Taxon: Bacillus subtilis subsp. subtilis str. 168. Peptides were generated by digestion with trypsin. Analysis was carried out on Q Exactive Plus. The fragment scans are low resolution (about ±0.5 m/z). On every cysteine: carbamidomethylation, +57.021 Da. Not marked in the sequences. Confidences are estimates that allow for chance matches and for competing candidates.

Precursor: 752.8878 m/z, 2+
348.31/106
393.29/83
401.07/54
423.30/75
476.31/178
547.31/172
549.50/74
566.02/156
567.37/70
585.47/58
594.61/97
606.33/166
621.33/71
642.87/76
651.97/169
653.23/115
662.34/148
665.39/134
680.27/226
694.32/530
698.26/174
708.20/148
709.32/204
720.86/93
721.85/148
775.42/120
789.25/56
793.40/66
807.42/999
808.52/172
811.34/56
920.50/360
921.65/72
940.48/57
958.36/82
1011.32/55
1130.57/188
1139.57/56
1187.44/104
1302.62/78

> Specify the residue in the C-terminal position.
The residue is lysine (K).

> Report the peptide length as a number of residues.
16 amino acid residues.

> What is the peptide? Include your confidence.
TTDGPLLLM[+15.9949]AGAGSGK
Confidence: almost certain
Competing matches: nothing close

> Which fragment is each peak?
348.31 [y4] | 476.31 [y6] | 547.31 [y7] | 694.32 [y8] | 807.42 [y9] | 920.50 [y10] | 1130.57 [y12] | 566.02 [y12++] | 1187.44 [y13] | 594.61 [y13++] | 1302.62 [y14] | 651.97 [y14++] | 698.26 [b7] | 811.34 [b8] | 958.36 [b9] | 401.07 [y5-H2O] | 789.25 [y9-H2O] | 642.87 [y14-H2O++] | 567.37 [b6-H2O] | 680.27 [b7-H2O] | 793.40 [b8-H2O] | 940.48 [b9-H2O] | 1139.57 [b12-H2O] | 808.52 [y9 isotope] | 921.65 [y10 isotope]

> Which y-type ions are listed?
y4, y6, y7, y8, y9, y10, y12, y13 and y14.